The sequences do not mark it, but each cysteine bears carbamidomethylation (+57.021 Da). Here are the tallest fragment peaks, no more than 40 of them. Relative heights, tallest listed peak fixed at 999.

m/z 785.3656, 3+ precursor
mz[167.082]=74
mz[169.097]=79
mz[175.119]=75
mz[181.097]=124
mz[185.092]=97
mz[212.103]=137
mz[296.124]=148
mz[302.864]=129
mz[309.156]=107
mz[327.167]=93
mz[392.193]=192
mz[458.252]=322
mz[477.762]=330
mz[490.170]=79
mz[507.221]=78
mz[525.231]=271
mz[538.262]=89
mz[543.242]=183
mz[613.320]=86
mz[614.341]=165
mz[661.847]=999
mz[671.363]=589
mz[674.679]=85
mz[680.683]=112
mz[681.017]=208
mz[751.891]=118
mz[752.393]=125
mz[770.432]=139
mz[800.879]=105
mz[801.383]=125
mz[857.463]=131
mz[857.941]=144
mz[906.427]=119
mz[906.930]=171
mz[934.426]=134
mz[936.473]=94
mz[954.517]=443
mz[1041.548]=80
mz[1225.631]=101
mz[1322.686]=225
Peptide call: ESPAGTPNPT(+79.97)PPSSPSVGGVPWR
Reliability: firm
Mass error: +0.4 ppm
Cleavages seen: 12 of 22
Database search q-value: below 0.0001
From protein: Serine/threonine-protein kinase BRSK2 (BRSK2, Q8IWQ3)
Position in protein: 454-476
Protein's organism: Homo sapiens
Neutral mass: 2353.075 Da
Residues the ladder does not order: E1-T6, P7-N8, P9-T10, P12-S13, G19-V20, P21-W22
Annotation: 167.082 is internal SP-H2O; 169.097 is internal PA; 175.119 is y1; 185.092 is internal SP; 212.103 is internal PN; 296.124 is b3-H2O; 309.156 is internal PNP; 327.167 is internal PAGT; 458.252 is y3; 477.762 is y9^2+; 490.170 is internal PNPT(+79.97); 525.231 is b6-H2O; 538.262 is internal PAGTPN; 543.242 is b6; 613.320 is y12^2+; 614.341 is y5; 661.847 is y13^2+; 671.363 is y6; 751.891 is y15-H3PO4^2+; 752.393 is y15-H3PO4^2+ M+1; 770.432 is y7; 800.879 is y15^2+; 801.383 is y15^2+ M+1; 857.463 is y8; 906.427 is y17^2+; 906.930 is y17^2+ M+1; 934.426 is b10-H3PO4; 936.473 is y19-H3PO4^2+; 954.517 is y9; 1041.548 is y10; 1225.631 is y12; 1322.686 is y13

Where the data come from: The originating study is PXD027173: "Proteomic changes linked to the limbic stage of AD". Taxon: Homo sapiens. Recorded for this sample: material: brain tissue, entorhinal cortex; clinical group: Alzheimer's disease (Braak stage III-IV); extract: Fe(III)-IMAC phosphopeptide enrichment. Proteolytic enzyme: trypsin. Fragment spectra were generated by HCD and measured on Q Exactive HF.